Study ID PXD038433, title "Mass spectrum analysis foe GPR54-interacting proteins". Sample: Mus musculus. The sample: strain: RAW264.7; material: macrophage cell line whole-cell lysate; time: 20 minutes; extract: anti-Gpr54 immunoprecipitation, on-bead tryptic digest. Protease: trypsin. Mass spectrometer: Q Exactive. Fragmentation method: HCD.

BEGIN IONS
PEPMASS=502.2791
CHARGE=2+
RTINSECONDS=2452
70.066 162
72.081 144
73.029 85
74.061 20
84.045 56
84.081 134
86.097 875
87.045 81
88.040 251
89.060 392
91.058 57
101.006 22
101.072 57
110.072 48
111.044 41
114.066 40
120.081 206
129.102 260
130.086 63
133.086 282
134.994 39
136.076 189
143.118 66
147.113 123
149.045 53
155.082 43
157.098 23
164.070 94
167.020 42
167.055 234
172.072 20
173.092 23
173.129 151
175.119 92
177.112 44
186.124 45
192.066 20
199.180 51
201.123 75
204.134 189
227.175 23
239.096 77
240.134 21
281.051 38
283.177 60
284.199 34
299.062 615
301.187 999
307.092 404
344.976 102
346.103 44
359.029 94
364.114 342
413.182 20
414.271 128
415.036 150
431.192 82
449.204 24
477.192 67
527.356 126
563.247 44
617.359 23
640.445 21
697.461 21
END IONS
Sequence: (+27.99)-YDGIILPGK, probability 90%
PTMs: formylation on the N-terminus; Monoisotopic mass: 1002.5386 Da; Mass error: +5.0 ppm; Protein's organism: Mus musculus; Observed mass: 1002.544 Da; Order taken from the database: none
Peaks accounted for: [(301.19, "y3"), (86.10, "imm L/I"), (307.09, "b2"), (364.11, "b3"), (129.10, "y1-H2O"), (88.04, "imm D"), (204.13, "y2"), (136.08, "imm Y"), (70.07, "imm P"), (84.08, "imm K-NH3"), (414.27, "y4"), (527.36, "y5"), (147.11, "y1"), (164.07, "a1"), (130.09, "y1-NH3"), (283.18, "y3-H2O"), (199.18, "internal-II-CO"), (186.12, "y2-H2O"), (346.10, "b3-H2O"), (155.08, "internal-PG"), (284.20, "internal-GII"), (227.18, "internal-II"), (697.46, "y7"), (640.45, "y6"), (192.07, "b1")]